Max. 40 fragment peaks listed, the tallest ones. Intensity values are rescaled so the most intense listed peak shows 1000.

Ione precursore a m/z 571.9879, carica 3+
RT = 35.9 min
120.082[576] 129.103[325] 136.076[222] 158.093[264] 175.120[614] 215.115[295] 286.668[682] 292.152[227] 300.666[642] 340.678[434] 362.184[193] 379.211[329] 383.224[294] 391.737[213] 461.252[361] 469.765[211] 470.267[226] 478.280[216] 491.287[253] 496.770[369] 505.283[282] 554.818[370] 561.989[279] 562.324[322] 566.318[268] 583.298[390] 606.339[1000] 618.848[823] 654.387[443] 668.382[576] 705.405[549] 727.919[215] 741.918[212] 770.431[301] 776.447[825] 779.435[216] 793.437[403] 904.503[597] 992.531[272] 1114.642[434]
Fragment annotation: 175.120: y1, 379.211: y3, 478.280: y4, 606.339: y5, 705.405: y6, 776.447: y7, 904.503: y8, 1114.642: y10, 158.093: b3^2+, 300.666: b5^2+, 469.765: b8^2+, 505.283: b9^2+, 554.818: b10^2+, 618.848: b11^2+, 668.382: b12^2+, 741.918: b13^2+, 770.431: b14^2+, 215.115: y2-NH3, 362.184: y3-NH3, 461.252: y4-NH3, 583.298: b5-NH3, 292.152: b5-NH3^2+, 340.678: b6-NH3^2+, 793.437: b7-NH3, 992.531: b9-NH3, 496.770: b9-NH3^2+, 566.318: p-NH3^3+, 120.082: immonium F, 470.267: b8^2+ M+1
Rank 1: SARREPIQAVQVFGR, very high
Modified residues: none | Formula: C74H124N26O21 | Calculated mass: 1712.9434 Da | Precursor error: -0.9 ppm | Intensity explained: 78% | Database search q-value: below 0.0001 | Protein: Small ribosomal subunit protein uS9 (LOC113500369, A0A7E5W8Z9) | Location: 13-27 | Protein's organism: Trichoplusia ni | Residues whose order the peaks leave open: S1-R3, R4-E5, P6-I7

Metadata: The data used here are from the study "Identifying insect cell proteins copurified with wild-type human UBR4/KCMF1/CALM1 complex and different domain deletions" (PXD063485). The specimen is from Trichoplusia ni. The sample: strain: High Five cells; material: purified recombinant human UBR4/KCMF1/CALM1 complex with copurified insect proteins; extract: HisTrap affinity and size-exclusion purification. enzyme=trypsin. Recorded with HCD fragmentation (instrument: Orbitrap Exploris 480).